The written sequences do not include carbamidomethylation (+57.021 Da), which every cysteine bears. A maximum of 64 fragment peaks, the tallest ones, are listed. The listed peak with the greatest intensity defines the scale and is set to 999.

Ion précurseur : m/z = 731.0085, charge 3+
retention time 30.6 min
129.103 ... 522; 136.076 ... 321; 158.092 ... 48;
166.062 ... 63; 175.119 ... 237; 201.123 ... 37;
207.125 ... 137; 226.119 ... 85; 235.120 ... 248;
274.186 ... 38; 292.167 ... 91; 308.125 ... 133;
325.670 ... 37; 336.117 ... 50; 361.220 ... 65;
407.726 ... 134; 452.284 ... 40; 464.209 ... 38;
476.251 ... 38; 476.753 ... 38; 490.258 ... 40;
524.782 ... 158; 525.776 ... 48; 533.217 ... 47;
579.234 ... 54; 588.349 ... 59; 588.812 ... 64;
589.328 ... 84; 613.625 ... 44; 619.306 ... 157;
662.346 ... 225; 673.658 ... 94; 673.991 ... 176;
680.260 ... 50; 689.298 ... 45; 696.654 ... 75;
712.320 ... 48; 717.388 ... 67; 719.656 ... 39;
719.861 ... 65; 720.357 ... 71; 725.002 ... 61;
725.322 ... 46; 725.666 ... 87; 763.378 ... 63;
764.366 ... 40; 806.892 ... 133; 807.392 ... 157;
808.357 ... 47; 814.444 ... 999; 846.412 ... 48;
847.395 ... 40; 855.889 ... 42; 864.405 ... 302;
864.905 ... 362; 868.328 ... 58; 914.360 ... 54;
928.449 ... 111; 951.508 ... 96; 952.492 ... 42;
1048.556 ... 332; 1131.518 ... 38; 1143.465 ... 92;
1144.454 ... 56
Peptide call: GDYKDSSDFGAPHPQVQ[+0.9840]SVR [moderate, 80%]; or GDYKDSSDFGAPHPQ[+0.9840]VQSVR [very low, 20%]
Protein: Beta-crystallin B2 (CRYBB2, P43320)
Protein positions: 169-188
Species: Homo sapiens
Fragment matches (first sequence):
814.44	y7
864.91	y16(2+)+i
1048.56	y9
136.08	imm. Y
864.41	y16(2+)
235.12	int PH
175.12	y1
662.35	y12(2+)
673.99	y18(3+)+i
524.78	y9(2+)
619.31	y17(3+)
807.39	y15(2+)+i
207.13	int PH-CO
407.73	y7(2+)
308.13	a3
806.89	y15(2+)
928.45	y17(2+)
951.51	y8
673.66	y18(3+)
1143.47	b11
292.17	int YK
226.12	int PQ
589.33	y5
720.36	y13(2+)+i
717.39	y6
719.86	y13(2+)
361.22	y3
588.81	y11(2+)
763.38	y14(2+)
725.00	precursor-H2O(3+)
868.33	b8
579.23	b5
336.12	b3
158.09	y1-NH3
725.32	precursor-NH3(3+)
689.30	b13(2+)
855.89	y16-NH3(2+)
490.26	y4
464.21	b4
476.75	y8(2+)+i
274.19	y2
476.25	y8(2+)

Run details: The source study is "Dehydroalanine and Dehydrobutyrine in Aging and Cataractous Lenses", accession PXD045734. Source species: Homo sapiens. Conditions of this sample: material: lens fiber cells; extract: urea-insoluble fraction; lens region: outer nucleus. The proteins were cleaved with trypsin. Spectra were recorded on Q Exactive using HCD fragmentation.